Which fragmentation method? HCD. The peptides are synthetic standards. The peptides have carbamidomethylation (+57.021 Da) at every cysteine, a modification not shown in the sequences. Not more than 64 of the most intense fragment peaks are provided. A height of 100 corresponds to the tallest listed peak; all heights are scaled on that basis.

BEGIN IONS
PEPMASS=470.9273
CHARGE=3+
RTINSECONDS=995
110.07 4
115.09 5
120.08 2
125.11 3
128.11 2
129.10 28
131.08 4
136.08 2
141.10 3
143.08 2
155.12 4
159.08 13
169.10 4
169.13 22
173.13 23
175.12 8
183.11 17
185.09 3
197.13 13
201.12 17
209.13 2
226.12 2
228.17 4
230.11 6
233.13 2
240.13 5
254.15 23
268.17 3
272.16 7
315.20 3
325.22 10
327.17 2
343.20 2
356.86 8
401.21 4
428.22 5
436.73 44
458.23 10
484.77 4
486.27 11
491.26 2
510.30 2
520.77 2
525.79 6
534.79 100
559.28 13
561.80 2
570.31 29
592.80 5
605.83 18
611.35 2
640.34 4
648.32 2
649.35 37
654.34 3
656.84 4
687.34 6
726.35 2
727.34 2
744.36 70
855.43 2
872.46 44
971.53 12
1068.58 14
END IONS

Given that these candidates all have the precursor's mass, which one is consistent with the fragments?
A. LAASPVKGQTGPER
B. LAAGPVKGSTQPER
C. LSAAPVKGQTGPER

C, which is LSAAPVKGQTGPER. Matching b and y ions: 14 for A, 3 for B and 18 for C.

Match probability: 0.99
Labelled peaks: 115.09 = AA-CO internal, 131.08 = SA-CO internal, 141.10 = AP-CO internal, 143.08 = AA internal, 159.08 = SA internal, 169.10 = AP internal, 169.13 = PV-CO internal, 173.13 = a2, 175.12 = y1, 183.11 = b2-H2O, 197.13 = PV internal, 201.12 = b2, 228.17 = VK internal, 230.11 = QT internal, 240.13 = AAP internal, 254.15 = b3-H2O, 268.17 = APV internal, 272.16 = b3, 315.20 = a4, 325.22 = PVK internal, 327.17 = SAAP internal, 343.20 = b4, 401.21 = y3, 428.22 = y8-NH3^2, 436.73 = y8^2, 458.23 = y4, 486.27 = y9^2, 510.30 = PVKGQ internal, 525.79 = y10-H2O^2, 534.79 = y10^2, 559.28 = y5, 561.80 = y11-NH3^2, 570.31 = y11^2, 605.83 = y12^2, 640.34 = y13-H2O^2, 649.35 = y13^2, 687.34 = y6, 726.35 = y7-H2O, 727.34 = y7-NH3, 744.36 = y7, 855.43 = y8-NH3, 872.46 = y8, 971.53 = y9, 1068.58 = y10